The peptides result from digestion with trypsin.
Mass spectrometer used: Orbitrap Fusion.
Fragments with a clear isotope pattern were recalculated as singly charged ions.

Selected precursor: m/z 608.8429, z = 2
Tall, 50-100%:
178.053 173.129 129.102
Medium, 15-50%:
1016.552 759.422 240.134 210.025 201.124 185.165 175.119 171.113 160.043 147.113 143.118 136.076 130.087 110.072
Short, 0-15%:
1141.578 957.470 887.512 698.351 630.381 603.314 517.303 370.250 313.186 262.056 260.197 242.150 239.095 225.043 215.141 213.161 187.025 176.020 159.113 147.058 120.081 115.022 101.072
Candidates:
  SLEKELEQLK (99%)
Modified residues: none
Chemical formula: C53H93N13O19
Intensity explained: 44%
Cleavages seen: 7 of 9
Measured neutral mass: 1215.671 Da
Peak labels: a2+ = 173.129, y1-H2O+ = 129.102, y1+ = 147.113, b2+ = 201.124, y6+ = 759.422, y1-NH3+ = 130.087, y8+ = 1016.552, y2+ = 260.197, y7+ = 887.512, y5+ = 630.381, imm(Q) = 101.072, y4+ = 517.303